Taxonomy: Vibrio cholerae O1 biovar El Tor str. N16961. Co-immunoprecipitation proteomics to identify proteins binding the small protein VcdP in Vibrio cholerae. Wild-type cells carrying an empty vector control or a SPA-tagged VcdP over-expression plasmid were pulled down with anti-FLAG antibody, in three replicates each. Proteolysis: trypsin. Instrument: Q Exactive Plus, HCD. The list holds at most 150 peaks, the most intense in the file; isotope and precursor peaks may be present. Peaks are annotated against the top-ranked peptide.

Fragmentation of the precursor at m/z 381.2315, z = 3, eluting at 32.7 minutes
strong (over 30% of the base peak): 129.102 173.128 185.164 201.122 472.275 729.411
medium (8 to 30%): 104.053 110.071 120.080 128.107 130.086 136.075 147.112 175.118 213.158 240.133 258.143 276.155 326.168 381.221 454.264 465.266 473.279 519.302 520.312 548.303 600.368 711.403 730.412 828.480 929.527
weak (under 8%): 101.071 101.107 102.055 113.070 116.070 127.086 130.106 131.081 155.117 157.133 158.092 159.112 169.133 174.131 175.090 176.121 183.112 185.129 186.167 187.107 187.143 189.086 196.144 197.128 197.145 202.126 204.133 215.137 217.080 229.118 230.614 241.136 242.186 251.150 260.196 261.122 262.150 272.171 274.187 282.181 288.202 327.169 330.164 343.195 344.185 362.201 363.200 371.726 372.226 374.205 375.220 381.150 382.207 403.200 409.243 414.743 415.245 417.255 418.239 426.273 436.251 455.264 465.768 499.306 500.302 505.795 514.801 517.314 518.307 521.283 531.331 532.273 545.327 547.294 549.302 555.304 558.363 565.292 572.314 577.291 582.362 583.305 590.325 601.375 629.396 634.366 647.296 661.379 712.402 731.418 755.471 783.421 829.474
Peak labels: 147.112 [y(1)] | 276.155 [y(2)] | 375.220 [y(3)] | 472.275 [y(4)] | 600.368 [y(5)] | 729.411 [y(6)] | 828.480 [y(7)] | 414.743 [y(7)^2] | 929.527 [y(8)] | 465.266 [y(8)^2] | 514.801 [y(9)^2] | 213.158 [b(2)] | 129.102 [y(1)-H2O] | 130.086 [y(1)-NH3] | 258.143 [y(2)-H2O] | 454.264 [y(4)-H2O] | 582.362 [y(5)-H2O] | 711.403 [y(6)-H2O] | 505.795 [y(9)-H2O^2] | 185.164 [a(2)] | 326.168 [internal PVE] | 330.164 [internal TVE] | 101.107 [immonium K] | 102.055 [immonium E] | 130.106 [y(1)-H2O iso1] | 186.167 [a(2) iso1] | 327.169 [internal PVE iso1] | 415.245 [y(7)^2 iso1] | 455.264 [y(4)-H2O iso1] | 465.768 [y(8)^2 iso1] | 473.279 [y(4) iso1] | 601.375 [y(5) iso1] | 712.402 [y(6)-H2O iso1] | 730.412 [y(6) iso1] | 731.418 [y(6) iso2]
First choice: IVTVEKPVEK - confident, 99%
Chemical formula: C52H92N12O16
Calculated monoisotopic mass: 1140.6754 Da
Precursor mass error: -2.4 ppm
Bonds covered: 9 of 9
Source protein: DUF2760 domain-containing protein (VC_1375, Q9KS84)
Position in protein: 81-90
Observed mass: 1140.673 Da
Order taken from the database: none